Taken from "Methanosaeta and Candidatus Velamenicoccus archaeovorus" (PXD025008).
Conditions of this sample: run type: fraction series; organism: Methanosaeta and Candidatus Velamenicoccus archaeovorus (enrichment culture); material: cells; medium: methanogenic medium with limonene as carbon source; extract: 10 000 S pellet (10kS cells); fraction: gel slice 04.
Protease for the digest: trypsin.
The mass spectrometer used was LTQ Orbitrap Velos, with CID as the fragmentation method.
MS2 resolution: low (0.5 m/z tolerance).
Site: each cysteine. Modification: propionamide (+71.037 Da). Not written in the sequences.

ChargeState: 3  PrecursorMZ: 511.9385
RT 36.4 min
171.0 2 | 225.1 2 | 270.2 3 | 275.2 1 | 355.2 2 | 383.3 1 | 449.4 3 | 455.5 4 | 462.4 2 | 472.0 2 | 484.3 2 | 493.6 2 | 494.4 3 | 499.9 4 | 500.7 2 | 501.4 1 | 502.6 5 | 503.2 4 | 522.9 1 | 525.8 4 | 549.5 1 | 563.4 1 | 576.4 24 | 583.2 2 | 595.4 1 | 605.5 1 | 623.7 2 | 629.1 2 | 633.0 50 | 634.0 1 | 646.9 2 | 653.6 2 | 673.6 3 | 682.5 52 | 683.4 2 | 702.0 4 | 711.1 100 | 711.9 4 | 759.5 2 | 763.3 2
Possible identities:
  IGVLTSSLDDEEKK, confident
Modifications: none
Intensity explained: 77%
Measured neutral mass: 1532.794 Da
Fragment ions:
- 270.2: b3
- 455.5: y12^3
- 525.8: y9^2
- 576.4: y10^2
- 633.0: y11^2
- 682.5: y12^2
- 711.1: y13^2
- 763.3: y6